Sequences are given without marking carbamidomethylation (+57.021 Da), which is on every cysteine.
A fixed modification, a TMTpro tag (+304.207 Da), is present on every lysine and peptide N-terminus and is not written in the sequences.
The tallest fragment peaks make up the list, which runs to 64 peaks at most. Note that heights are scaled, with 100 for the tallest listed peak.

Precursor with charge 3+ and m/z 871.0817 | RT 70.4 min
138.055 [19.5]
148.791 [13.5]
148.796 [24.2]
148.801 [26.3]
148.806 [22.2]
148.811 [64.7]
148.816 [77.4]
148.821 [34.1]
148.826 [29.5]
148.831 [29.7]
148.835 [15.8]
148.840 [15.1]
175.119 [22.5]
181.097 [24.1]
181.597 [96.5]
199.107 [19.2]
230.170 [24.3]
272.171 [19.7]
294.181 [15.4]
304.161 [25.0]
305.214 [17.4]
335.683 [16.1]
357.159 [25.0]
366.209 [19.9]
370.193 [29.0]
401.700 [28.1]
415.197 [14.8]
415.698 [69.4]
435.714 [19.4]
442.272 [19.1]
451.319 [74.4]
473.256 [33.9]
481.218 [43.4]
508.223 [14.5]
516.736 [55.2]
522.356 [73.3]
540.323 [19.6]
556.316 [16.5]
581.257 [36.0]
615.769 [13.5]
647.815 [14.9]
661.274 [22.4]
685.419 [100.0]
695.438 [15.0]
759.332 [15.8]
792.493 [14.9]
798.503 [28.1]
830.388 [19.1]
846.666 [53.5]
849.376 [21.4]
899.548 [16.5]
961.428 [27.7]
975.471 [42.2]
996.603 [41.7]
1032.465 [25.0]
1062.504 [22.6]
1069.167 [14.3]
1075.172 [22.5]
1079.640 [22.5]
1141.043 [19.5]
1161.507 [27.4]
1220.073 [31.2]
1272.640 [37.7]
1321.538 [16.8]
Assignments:
685.419 → y3
451.319 → y1
522.356 → y2
415.698 → b4²⁺
516.736 → b6²⁺
481.218 → b5²⁺
996.603 → y6
581.257 → b7²⁺
798.503 → y4
961.428 → b5
1161.507 → b7
1032.465 → b6
181.097 → int(PT-H2O)
1079.640 → y7-H3PO4
661.274 → b8²⁺
540.323 → y7-H3PO4²⁺
199.107 → int(PT)
830.388 → b4
442.272 → b1
305.214 → whole tag
1321.538 → b8
556.316 → b2
899.548 → y5
335.683 → b3²⁺
759.332 → b10-H3PO4²⁺
508.223 → b6-NH3²⁺
What it could be: {"HNNCMAECLT(ph)PTIYAK": "99%"}
PTMs: phosphorylation on T10
Theoretical neutral mass: 2610.2291 Da
Explained intensity: 45%
Cleavages seen: 14 of 15
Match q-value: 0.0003
From protein: Creatine kinase S-type, mitochondrial (Ckmt2, Q6P8J7)
Taxon: Mus musculus
Precursor neutral mass: 2610.223 Da
Order taken from the database: L9-T10

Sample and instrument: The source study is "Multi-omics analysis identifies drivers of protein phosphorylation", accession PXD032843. Source organism: Mus musculus. Sample conditions: strain: Collaborative Cross strains (mixed in multiplex); material: heart; treatment: fasted 6 hours; extract: Fe-NTA phosphopeptide enrichment; multiplexed samples: male and female mice of 58 Collaborative Cross strains plus pooled reference. Digestion enzyme: trypsin. The spectra were recorded with HCD fragmentation.